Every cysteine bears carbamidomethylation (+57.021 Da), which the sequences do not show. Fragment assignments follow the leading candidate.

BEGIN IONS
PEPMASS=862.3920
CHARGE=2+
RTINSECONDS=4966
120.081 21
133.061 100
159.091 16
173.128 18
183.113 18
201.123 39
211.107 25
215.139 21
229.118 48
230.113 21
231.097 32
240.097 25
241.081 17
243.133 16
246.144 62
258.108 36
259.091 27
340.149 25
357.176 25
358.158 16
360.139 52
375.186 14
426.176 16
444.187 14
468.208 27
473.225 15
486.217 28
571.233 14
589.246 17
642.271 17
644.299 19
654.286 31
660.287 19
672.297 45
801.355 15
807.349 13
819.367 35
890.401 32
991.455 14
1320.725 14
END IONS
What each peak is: 133.06: y1; 246.14: y2; 360.14: TEE internal; 229.12: b2; 672.30: b5; 201.12: a2; 258.11: EQ internal; 819.37: b6; 231.10: TE internal; 890.40: b7; 654.29: b5-H2O; 486.22: b4; 259.09: EE internal; 468.21: b4-H2O; 240.10: EQ-H2O internal; 340.15: b3-H2O; 211.11: b2-H2O; 357.18: y3-H2O; 120.08: imm F; 230.11: TQ internal; 215.14: EL-CO internal; 644.30: a5; 241.08: EE-H2O internal; 243.13: EL internal; 159.09: imm W; 426.18: EQW-H2O internal; 358.16: b3; 801.36: b6-H2O; 473.23: TEEL internal; 375.19: y3; 991.46: b8; 444.19: EQW internal
Assignment: EVEQWFATQTEELN
Probability: 99%
Chemical formula: C76H110N18O28; Monoisotopic mass: 1722.7737 Da; Error: -2.5 ppm; Matched intensity: 88%; Bond coverage: 10 of 13; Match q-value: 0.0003; Termini: one end was not made by the enzyme

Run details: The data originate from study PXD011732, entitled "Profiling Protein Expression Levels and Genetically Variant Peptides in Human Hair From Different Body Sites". The analysed material came from Homo sapiens. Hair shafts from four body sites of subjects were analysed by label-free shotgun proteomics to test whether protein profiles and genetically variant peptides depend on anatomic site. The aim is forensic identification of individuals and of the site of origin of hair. The peptides come from proteins digested with trypsin. The spectra come from Q Exactive, and fragmentation was by HCD.